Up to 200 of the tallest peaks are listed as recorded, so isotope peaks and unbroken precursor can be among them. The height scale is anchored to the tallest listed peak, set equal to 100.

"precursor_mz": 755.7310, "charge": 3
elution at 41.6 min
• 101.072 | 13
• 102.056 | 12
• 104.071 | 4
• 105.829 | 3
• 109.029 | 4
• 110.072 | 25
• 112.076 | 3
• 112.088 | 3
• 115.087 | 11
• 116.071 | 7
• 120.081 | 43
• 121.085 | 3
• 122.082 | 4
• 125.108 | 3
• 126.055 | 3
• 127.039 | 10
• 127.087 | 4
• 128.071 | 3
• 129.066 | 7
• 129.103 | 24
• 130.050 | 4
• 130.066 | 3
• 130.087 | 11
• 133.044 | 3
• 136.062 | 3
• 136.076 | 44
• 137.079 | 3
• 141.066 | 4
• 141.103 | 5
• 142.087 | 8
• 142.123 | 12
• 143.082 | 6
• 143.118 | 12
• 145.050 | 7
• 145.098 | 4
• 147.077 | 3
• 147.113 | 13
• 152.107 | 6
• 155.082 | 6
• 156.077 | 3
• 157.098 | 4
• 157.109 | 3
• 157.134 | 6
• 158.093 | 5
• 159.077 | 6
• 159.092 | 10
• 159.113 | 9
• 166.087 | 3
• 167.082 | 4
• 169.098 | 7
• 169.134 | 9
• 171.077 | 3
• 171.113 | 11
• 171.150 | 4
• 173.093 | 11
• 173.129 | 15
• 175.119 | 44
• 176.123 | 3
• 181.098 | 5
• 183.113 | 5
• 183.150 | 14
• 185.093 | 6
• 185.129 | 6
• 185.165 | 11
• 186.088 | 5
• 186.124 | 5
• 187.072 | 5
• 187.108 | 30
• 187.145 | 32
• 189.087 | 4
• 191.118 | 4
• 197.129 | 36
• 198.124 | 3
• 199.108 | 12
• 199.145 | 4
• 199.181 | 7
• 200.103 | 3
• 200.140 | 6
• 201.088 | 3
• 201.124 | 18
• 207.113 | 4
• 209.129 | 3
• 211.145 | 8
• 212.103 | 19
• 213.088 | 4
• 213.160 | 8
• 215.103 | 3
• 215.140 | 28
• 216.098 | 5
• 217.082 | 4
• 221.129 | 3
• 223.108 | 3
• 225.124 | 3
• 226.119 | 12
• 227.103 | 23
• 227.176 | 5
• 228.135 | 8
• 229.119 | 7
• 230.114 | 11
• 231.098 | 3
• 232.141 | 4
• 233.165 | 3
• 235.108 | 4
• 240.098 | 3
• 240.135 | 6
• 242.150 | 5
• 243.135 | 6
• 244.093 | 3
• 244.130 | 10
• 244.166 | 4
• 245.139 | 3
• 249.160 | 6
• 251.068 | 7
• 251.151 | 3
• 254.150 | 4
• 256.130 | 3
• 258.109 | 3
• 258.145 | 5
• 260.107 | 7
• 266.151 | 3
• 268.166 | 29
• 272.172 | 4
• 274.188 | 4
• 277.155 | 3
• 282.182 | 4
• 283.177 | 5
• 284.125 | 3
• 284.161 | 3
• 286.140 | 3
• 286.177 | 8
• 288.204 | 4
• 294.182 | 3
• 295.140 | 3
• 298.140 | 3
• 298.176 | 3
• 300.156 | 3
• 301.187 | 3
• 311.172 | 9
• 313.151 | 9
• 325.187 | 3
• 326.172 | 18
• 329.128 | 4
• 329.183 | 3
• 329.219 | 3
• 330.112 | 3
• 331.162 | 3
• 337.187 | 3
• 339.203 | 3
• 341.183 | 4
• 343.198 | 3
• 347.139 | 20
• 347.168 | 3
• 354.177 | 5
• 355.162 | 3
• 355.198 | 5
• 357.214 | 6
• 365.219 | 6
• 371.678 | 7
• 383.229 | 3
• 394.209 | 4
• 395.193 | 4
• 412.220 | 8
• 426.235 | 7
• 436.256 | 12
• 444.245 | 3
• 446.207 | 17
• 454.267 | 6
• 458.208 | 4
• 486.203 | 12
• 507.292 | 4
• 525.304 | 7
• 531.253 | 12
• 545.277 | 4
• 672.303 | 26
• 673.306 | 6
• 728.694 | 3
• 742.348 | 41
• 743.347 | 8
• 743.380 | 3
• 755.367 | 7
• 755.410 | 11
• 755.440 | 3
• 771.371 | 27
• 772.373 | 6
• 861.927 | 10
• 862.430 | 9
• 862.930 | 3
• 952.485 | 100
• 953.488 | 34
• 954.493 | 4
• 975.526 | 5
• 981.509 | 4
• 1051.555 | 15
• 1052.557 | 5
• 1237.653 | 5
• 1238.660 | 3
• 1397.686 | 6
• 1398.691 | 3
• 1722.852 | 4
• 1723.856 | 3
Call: LTAASVPEVC(+57.02)K(+58.01)VPIPNPSGDR
Probability correct: 75%
Observed mass: 2264.171 Da
Marked peaks: 102.056 E immonium, 112.088 R-NH3 immonium, 133.044 C(cam) immonium, 157.109 y1-H2O, 158.093 y1-NH3, 175.119 y1, 176.123 y1 isotope, 187.145 a2, 197.129 b2-H2O, 212.103 internal AAS-H2O, 215.140 b2, 226.119 internal TAA-H2O, 230.114 internal AAS, 240.135 internal ASV-H2O, 244.130 internal TAA, 258.145 internal ASV, 266.151 internal SVP-H2O, 268.166 b3-H2O, 284.161 internal SVP, 286.177 b3, 325.187 internal IPN, 326.172 internal VPE, 329.183 internal AASV, 329.219 a4, 331.162 internal TAAS, 339.203 b4-H2O, 347.168 y3, 355.198 internal ASVP, 357.214 b4, 371.678 y7++, 383.229 internal K(+58.01)VP, 426.235 b5-H2O, 444.245 b5, 446.207 internal VC(+57.02)K(+58.01), 486.203 internal PEVC(+57.02), 525.304 b6-H2O, 531.253 y5, 545.277 internal VC(+57.02)K(+58.01)V, 672.303 internal PEVC(+57.02)K(+58.01), 673.306 internal PEVC(+57.02)K(+58.01) isotope, 742.348 y7, 743.347 y7 isotope, 771.371 internal PEVC(+57.02)K(+58.01)V, 772.373 internal PEVC(+57.02)K(+58.01)V isotope, 861.927 y15++, 862.430 y15++ isotope, 862.930 y15++ 2nd isotope, 952.485 y9, 953.488 y9 isotope, 954.493 y9 2nd isotope, 1051.555 y10, 1052.557 y10 isotope, 1237.653 y11, 1238.660 y11 isotope, 1397.686 y12, 1398.691 y12 isotope, 1722.852 y15, 1723.856 y15 isotope

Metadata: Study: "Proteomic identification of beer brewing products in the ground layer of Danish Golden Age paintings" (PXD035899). Canvas samples extracted in GuHCl/TCEP/CAA/Tris at 80°C, LysC then trypsin digestion, C18 stage-tip cleanup; nanoLC C18 77 min gradient, DDA on Q Exactive HF (pilot top12, main top10) or Q Exactive HF-X. Recorded for this sample: material: painting ground layer (canvas). Enzyme: trypsin. Instrument used: Q Exactive HF. Fragmentation used: HCD.